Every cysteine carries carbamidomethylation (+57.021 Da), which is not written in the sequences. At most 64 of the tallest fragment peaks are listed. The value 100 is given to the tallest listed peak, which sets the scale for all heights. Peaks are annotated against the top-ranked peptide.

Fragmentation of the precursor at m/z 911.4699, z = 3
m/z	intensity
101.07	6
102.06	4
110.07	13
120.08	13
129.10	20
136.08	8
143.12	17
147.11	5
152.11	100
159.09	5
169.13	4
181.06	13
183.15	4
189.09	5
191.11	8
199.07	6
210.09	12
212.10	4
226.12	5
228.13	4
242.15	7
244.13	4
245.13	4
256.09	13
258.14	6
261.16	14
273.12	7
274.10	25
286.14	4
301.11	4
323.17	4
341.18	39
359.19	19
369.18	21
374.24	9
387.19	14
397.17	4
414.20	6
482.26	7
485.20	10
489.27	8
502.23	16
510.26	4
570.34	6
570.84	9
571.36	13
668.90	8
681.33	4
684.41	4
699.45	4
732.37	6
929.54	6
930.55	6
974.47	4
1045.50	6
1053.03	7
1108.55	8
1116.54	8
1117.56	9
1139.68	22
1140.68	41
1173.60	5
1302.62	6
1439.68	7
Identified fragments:
101.07  imm Q
102.06  a1
110.07  imm H
129.10  y1-H2O
147.11  y1
159.09  imm W
189.09  a2
199.07  b2-H2O
244.13  y2-NH3
256.09  b3-H2O
258.14  SGI internal
261.16  y2
274.10  b3
286.14  GDL internal
301.11  QGD internal
359.19  a4
369.18  b4-H2O
374.24  y3
387.19  b4
414.20  IQGD internal
482.26  b5-H2O
489.27  y4
732.37  y6
974.47  y8
1045.50  y9
1053.03  y18++
1108.55  y19-NH3++
1116.54  y10
1117.56  y10 iso1
1173.60  y20++
1302.62  y11
1439.68  y12
Putative IDs: {"ESGIIQGDLIAK(+68.03)HWAANQGWDLNK": "90%"}
Modified residues: crotonylation on K12
Calculated monoisotopic mass: 2731.3718 Da
Intensity explained: 41%
Bonds covered: 13 of 23
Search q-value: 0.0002
Protein match: D-galactose/methyl-galactoside binding periplasmic protein MglB (mglB, P0AEE5)
Position in protein: 137-160
Species: Escherichia coli
Observed mass: 2731.388 Da
Order not shown by the fragments: E1-G3, I5-Q6, G7-K12, N17-Q18, G19-W20

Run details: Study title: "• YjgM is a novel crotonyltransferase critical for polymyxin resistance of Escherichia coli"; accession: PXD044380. The sample is from Escherichia coli. Experimental condition: material: whole-cell protein; genotype: wild type; extract: crotonyl-lysine peptide enrichment. The proteins were cleaved with trypsin. Instrument = Q Exactive; fragmentation = HCD.